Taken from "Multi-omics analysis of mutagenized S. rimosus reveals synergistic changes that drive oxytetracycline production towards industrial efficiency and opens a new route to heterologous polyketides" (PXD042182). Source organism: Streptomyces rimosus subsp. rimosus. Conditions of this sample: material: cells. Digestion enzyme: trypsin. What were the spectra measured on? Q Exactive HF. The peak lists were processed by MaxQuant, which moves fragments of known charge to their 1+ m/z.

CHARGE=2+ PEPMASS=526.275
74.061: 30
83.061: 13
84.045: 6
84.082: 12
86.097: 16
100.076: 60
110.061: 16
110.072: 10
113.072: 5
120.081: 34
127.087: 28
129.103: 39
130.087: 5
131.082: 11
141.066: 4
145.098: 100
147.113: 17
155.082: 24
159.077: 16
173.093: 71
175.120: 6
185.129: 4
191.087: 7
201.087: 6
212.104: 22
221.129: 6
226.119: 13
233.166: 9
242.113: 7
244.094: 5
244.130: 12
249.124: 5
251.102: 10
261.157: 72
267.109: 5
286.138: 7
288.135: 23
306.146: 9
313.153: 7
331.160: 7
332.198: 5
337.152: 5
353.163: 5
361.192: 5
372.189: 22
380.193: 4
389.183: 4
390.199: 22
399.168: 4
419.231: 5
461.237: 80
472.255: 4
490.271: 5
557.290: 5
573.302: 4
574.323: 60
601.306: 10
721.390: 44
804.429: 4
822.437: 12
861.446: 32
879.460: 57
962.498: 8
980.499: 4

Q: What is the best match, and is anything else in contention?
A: ATGTFLAENK
How sure: 0.99

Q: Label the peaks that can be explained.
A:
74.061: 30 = Imm-T
83.061: 13 = none
84.045: 6 = Imm-E-H2O
84.082: 12 = Imm-K-NH3
86.097: 16 = Imm-L/I
100.076: 60 = none
110.061: 16 = none
110.072: 10 = none
113.072: 5 = none
120.081: 34 = Imm-F
127.087: 28 = none
129.103: 39 = y1-H2O
130.087: 5 = y1-NH3
131.082: 11 = internal TG-CO
141.066: 4 = internal TG-H2O
145.098: 100 = a2
147.113: 17 = y1
155.082: 24 = b2-H2O
159.077: 16 = internal TG
173.093: 71 = b2
175.120: 6 = none
185.129: 4 = internal LA
191.087: 7 = none
201.087: 6 = internal AE
212.104: 22 = b3-H2O
221.129: 6 = internal TF-CO
226.119: 13 = none
233.166: 9 = none
242.113: 7 = none
244.094: 5 = internal EN
244.130: 12 = y2-NH3
249.124: 5 = internal TF
251.102: 10 = none
261.157: 72 = y2
267.109: 5 = none
286.138: 7 = none
288.135: 23 = internal GTF-H2O
306.146: 9 = internal GTF
313.153: 7 = b4-H2O
331.160: 7 = b4
332.198: 5 = internal FLA
337.152: 5 = none
353.163: 5 = none
361.192: 5 = none
372.189: 22 = y3-H2O
380.193: 4 = none
389.183: 4 = none
390.199: 22 = y3
399.168: 4 = none
419.231: 5 = internal GTFL
461.237: 80 = y4
472.255: 4 = none
490.271: 5 = none
557.290: 5 = y5-NH3
573.302: 4 = b6-H2O
574.323: 60 = y5
601.306: 10 = none
721.390: 44 = y6
804.429: 4 = y7-H2O
822.437: 12 = y7
861.446: 32 = y8-H2O
879.460: 57 = y8
962.498: 8 = y9-H2O
980.499: 4 = y9

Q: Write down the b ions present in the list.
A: b2 and b4.

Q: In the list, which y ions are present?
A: y1, y2, y3, y4, y5, y6, y7, y8 and y9.